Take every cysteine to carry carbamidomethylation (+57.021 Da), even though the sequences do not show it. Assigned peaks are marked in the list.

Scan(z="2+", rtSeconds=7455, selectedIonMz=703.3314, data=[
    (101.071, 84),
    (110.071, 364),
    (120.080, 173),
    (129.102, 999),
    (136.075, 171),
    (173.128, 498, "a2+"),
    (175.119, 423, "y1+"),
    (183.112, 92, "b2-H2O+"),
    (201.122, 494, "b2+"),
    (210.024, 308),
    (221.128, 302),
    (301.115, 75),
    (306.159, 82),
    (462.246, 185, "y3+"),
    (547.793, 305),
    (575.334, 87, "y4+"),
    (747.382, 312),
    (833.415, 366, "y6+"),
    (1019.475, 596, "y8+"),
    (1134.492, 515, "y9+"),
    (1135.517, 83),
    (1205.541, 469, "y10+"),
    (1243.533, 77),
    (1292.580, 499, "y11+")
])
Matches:
- ISADGEEEITWR, confident, 99%
Modified residues: none
Chemical formula: C60H92N16O23
Monoisotopic mass: 1404.6521 Da
Share of listed intensity explained: 56%
Bonds covered: 8 of 11
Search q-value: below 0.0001
Protein match: Uncharacterized protein (PP_1523, Q88MP7)
Taxon: Pseudomonas putida
Precursor neutral mass: 1404.648 Da
Order not fixed by the main ion series: G5-E6, T10-W11

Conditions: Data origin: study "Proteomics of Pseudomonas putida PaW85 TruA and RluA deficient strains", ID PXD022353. The sample was prepared from Pseudomonas putida KT2440. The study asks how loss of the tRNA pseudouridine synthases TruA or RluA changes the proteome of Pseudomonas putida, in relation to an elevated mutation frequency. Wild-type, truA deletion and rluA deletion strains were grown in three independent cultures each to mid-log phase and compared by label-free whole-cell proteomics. Proteolytic enzyme: trypsin. The experiment used LTQ Orbitrap XL as its mass spectrometer.